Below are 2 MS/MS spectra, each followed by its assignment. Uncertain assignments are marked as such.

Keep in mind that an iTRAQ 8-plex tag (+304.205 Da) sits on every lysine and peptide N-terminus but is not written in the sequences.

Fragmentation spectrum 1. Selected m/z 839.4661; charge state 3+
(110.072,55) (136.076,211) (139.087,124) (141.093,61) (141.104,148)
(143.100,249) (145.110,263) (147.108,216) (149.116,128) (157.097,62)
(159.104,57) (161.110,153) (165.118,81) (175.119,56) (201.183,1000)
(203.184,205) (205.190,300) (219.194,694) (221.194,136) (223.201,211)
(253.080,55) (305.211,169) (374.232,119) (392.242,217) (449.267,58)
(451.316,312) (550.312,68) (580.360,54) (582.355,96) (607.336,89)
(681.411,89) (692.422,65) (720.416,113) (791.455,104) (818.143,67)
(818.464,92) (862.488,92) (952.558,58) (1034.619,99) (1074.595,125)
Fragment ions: y1+ +K 451.316, y2+ +M 582.355, y6+ 1034.619, b1+ +S 392.242, b2+ +G 449.267, b3+ +T 550.312, b4+ +G 607.336, b5+ +I 720.416, b6+ +A 791.455, b7+ +A 862.488, a5+ 692.422, intact tag 305.211
Likeliest peptide: SGTGIAAMSVM[Oxidation]RPELIMK (50%); SGTGIAAM[Oxidation]SVMRPELIMK (45%)
Observed mass: 2515.376 Da

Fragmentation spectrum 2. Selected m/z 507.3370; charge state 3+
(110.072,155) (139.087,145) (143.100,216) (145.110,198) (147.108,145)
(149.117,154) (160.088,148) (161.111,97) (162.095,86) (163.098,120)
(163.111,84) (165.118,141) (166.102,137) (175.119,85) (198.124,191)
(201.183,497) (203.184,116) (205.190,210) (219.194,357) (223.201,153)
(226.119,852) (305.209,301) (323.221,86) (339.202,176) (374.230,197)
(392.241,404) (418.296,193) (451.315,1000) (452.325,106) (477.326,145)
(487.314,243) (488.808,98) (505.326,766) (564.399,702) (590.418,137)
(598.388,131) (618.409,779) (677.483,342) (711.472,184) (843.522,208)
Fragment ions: y1+ +K 451.315, y2+ +I 564.399, y3+ +I 677.483, b1+ +S 392.241, b2+ +I 505.326, b3+ +I 618.409, b5+ +PQ 843.522, b2-H2O+ 487.314, a3+ 590.418, internal PQ-CO 198.124, internal PQ 226.119, internal IPQ 339.202, intact tag 305.209
Likeliest peptide: SIIPQIIK (50%); SLLPQLLK (50%)
Observed mass: 1518.989 Da

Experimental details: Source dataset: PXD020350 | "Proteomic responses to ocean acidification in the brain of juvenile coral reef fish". Taxonomy: Acanthochromis polyacanthus. Enzyme used for proteolysis: trypsin. Measurements were performed with Q Exactive HF as the instrument.